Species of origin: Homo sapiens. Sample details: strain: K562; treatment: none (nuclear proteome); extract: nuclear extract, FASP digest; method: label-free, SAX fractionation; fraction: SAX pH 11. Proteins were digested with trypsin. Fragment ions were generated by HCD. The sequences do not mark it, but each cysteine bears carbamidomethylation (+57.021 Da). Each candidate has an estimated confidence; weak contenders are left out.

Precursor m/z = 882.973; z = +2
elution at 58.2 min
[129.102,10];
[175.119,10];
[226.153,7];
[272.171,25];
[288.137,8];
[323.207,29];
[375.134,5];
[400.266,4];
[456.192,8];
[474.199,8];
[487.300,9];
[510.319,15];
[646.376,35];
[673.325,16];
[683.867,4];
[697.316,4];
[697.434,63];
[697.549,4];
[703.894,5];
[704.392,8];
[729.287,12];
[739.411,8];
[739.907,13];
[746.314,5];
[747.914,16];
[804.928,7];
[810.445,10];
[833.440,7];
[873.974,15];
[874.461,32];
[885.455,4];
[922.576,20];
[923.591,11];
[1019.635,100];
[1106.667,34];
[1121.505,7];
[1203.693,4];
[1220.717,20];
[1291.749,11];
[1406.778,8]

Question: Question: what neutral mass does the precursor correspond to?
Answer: That works out to 1763.931 Da: (m/z − 1.00728) × 2.

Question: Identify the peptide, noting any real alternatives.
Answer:
- VGMADANSPPKPLSKPR [99%]

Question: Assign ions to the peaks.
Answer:
ion	m/z
y9	1019.635
y6	697.434
y12(2+)	646.376
y10	1106.667
precursor-NH3(2+)	874.461
int(PPK)	323.207
y2	272.171
y11	1220.717
y8	922.576
precursor-H2O(2+)	873.974
y9(2+)	510.319
y14(2+) 13C	739.907
b8-NH3	729.287
y12	1291.749
y1	175.119
a2	129.102
y4	487.300
y13	1406.778
b5-H2O	456.192
b5	474.199
y14(2+)	739.411
b3	288.137
y15(2+)	804.928
y16(2+)	833.440
int(PK)	226.153
b8	746.314
int(GMAD)	375.134
y13(2+)	703.894
y3	400.266
y11-NH3	1203.693

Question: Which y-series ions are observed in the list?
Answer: y1, y2, y3, y4, y6, y8, y9, y10, y11, y12, y13, y14, y15 and y16.

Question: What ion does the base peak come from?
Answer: The annotation at m/z 1019.635 is y9, which stands for the last 9 residues (PPKPLSKPR), charge 1+.

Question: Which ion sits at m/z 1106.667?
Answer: The annotation at m/z 1106.667 is y10, which stands for the last 10 residues (SPPKPLSKPR), charge 1+.

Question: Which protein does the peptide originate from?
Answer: DNA (cytosine-5)-methyltransferase 1 (DNMT1, P26358), residues 120 to 136.